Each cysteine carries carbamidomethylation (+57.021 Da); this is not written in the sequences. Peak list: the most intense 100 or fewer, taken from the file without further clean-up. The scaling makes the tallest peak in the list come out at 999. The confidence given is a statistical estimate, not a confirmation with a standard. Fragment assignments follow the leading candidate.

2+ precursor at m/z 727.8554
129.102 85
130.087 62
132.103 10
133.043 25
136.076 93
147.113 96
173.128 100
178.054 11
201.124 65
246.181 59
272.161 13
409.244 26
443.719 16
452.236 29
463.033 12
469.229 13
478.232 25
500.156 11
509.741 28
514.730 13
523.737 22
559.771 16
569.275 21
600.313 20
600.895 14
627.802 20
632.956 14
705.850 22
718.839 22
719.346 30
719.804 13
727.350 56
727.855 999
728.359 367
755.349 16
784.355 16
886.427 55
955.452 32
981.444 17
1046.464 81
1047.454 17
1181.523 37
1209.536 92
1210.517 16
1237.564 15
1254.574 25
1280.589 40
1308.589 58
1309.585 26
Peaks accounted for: 147.113 = y1 +K, 246.181 = y2 +V, 409.244 = y3 +Y, 569.275 = y4 +C, 784.355 = y6 +SQ, 1254.574 = y11, 627.802 = y11++, 201.124 = b2 +TV, 272.161 = b3 +A, 600.313 = b6 +GRD, 886.427 = b9 +ASQ, 443.719 = b9++, 1046.464 = b10 +C, 523.737 = b10++, 1209.536 = b11 +Y, 1308.589 = b12 +V, 129.102 = y1-H2O, 130.087 = y1-NH3, 1237.564 = y11-NH3, 514.730 = b10-H2O++, 173.128 = a2, 718.839 = p-H2O++, 719.346 = p-NH3++, 727.855 = p++, 133.043 = immonium C(cam), 136.076 = immonium Y, 728.359 = p++ isotope, 1309.585 = b12 isotope
Proposed peptide: TVAGRDASQCYVK
Estimated confidence: 99%
Elemental formula: C60H99N19O21S
Calculated mass: 1453.6984 Da
Explained intensity: 85%
Cleavages seen: 8 of 12
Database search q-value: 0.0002
Taxon: Homo sapiens
Observed mass: 1453.696 Da
Peptide ends: one end was not made by the enzyme
Order not shown by the fragments: T1-V2, G4-D6, S8-Q9

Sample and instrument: Species of origin: Homo sapiens. Sample details: material: brain; extract: sarkosyl-insoluble fraction; method: label-free LC-MS/MS, Q Exactive Plus. enzyme=trypsin. MS/MS fragmentation: HCD.